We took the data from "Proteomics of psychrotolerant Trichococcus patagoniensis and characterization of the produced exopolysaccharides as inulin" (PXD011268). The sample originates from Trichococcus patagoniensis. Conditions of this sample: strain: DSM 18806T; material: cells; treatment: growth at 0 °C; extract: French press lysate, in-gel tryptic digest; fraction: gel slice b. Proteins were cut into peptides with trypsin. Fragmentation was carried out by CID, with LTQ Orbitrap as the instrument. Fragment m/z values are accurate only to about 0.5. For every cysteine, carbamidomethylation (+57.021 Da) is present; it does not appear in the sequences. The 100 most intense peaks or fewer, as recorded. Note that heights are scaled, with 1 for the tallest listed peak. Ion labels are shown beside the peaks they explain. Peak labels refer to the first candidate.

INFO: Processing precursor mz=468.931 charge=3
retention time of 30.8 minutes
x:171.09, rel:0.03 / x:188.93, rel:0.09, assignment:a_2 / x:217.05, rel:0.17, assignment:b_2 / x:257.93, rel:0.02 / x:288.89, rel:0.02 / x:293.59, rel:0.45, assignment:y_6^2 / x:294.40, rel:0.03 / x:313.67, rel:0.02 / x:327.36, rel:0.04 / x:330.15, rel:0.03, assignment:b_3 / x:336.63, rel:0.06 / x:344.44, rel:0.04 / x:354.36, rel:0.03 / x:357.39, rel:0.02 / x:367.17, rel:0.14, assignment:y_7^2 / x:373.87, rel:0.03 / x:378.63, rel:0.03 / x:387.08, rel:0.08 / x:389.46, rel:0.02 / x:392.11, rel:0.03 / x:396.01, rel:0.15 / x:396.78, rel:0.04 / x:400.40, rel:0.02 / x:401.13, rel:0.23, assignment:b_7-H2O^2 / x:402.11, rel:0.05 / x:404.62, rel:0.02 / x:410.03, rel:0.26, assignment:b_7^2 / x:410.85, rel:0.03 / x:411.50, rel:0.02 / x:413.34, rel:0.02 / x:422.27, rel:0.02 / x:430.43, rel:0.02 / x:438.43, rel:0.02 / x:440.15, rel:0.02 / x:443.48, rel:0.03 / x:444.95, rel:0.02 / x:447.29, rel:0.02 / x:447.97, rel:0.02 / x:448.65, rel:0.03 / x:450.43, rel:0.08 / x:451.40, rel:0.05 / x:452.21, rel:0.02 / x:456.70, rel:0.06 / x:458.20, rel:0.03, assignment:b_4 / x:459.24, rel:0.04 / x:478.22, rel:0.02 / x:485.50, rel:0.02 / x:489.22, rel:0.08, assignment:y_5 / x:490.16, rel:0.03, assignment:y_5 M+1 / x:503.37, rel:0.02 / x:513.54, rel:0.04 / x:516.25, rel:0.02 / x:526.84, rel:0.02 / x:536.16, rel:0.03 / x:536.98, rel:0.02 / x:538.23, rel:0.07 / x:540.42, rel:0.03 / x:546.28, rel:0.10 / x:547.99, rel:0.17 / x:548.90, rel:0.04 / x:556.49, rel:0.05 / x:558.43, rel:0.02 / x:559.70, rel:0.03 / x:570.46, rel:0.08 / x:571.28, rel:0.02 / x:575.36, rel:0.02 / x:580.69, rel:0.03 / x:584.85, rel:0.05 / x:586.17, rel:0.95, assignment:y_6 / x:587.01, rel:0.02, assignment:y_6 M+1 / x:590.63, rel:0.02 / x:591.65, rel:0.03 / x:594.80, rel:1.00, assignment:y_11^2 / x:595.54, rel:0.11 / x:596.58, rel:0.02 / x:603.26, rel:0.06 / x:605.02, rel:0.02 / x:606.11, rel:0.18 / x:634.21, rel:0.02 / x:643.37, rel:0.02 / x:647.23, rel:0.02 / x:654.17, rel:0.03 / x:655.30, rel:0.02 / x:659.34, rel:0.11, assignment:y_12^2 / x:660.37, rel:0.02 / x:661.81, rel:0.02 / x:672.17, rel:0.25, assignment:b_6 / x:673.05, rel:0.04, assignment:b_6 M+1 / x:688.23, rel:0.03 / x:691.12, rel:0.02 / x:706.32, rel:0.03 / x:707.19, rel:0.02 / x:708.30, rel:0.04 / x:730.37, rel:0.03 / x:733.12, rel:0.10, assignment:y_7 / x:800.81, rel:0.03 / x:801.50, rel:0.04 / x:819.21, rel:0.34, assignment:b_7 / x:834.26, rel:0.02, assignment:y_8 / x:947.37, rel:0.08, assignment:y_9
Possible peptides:
  SEIKITFPDGAVK | firm, 99%
Modifications: none
Elemental formula: C64H105N15O20
Theoretical neutral mass: 1403.7660 Da
Explained intensity: 59%
Backbone bonds with an ion: 8 of 12
Protein match: Threonine--tRNA ligase (thrS, A0A2T5IQX5)
Measured neutral mass: 1403.771 Da
Stretches of unproven order: D9-K13